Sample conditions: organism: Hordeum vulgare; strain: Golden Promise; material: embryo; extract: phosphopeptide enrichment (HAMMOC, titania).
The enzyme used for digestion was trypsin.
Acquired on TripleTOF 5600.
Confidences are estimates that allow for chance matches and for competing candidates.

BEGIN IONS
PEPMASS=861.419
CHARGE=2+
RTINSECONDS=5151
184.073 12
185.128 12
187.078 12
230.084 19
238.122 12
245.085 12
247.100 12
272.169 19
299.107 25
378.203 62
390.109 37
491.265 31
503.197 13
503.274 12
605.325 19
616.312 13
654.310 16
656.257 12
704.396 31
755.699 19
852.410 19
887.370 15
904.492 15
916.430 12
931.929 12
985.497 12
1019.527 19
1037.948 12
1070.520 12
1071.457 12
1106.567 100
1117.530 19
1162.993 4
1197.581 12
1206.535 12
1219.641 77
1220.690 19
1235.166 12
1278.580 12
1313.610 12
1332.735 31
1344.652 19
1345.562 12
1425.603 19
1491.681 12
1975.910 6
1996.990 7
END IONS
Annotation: 378.203 -> y4; 605.325 -> y6; 704.396 -> y7; 1019.527 -> y10; 1106.567 -> y11; 1219.641 -> y12; 1332.735 -> y13; 390.109 -> b3; 503.197 -> b4; 1117.530 -> b10; 1344.652 -> b12; 887.370 -> b8-H2O; 852.410 -> precursor-H2O^2
What it could be:
- DNC(cam)LLSDSIVNISSGK: 90%
Mods: carbamidomethylation on C3 | Measured neutral mass: 1720.823 Da